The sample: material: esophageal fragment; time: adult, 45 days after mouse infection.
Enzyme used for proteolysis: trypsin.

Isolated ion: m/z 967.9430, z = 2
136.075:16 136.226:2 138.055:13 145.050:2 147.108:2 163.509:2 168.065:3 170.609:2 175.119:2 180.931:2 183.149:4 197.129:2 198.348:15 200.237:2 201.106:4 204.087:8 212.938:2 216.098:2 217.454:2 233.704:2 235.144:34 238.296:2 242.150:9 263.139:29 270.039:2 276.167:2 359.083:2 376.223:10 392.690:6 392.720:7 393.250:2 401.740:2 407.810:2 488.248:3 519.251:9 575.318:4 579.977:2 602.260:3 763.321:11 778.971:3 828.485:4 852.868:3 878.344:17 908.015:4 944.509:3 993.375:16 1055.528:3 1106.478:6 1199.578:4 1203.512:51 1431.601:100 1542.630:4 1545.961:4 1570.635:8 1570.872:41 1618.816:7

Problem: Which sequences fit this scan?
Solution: YVLQPMPIDDEDNETR
Chance of being right: 99%

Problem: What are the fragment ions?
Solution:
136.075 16 imm(Y)
136.226 2 none
138.055 13 none
145.050 2 none
147.108 2 none
163.509 2 none
168.065 3 none
170.609 2 none
175.119 2 y1
180.931 2 none
183.149 4 none
197.129 2 none
198.348 15 none
200.237 2 none
201.106 4 none
204.087 8 none
212.938 2 none
216.098 2 none
217.454 2 none
233.704 2 none
235.144 34 a2
238.296 2 none
242.150 9 int LQ
263.139 29 b2
270.039 2 none
276.167 2 y2
359.083 2 none
376.223 10 b3
392.690 6 none
392.720 7 none
393.250 2 none
401.740 2 none
407.810 2 none
488.248 3 none
519.251 9 y4
575.318 4 none
579.977 2 none
602.260 3 y10^2+
763.321 11 y6
778.971 3 none
828.485 4 none
852.868 3 none
878.344 17 y7
908.015 4 none
944.509 3 none
993.375 16 y8
1055.528 3 none
1106.478 6 none
1199.578 4 none
1203.512 51 y10
1431.601 100 y12
1542.630 4 y13-NH3
1545.961 4 none
1570.635 8 none
1570.872 41 none
1618.816 7 none

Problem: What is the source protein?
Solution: Glycerophosphocholine phosphodiesterase (A0A3Q0KRM7), residues 200 to 215; number of other genes with the same peptide: 2.

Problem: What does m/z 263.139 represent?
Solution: m/z 263.139: b2, the first 2 residues (YV), charge 1+.

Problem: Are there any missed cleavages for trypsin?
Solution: No missed sites.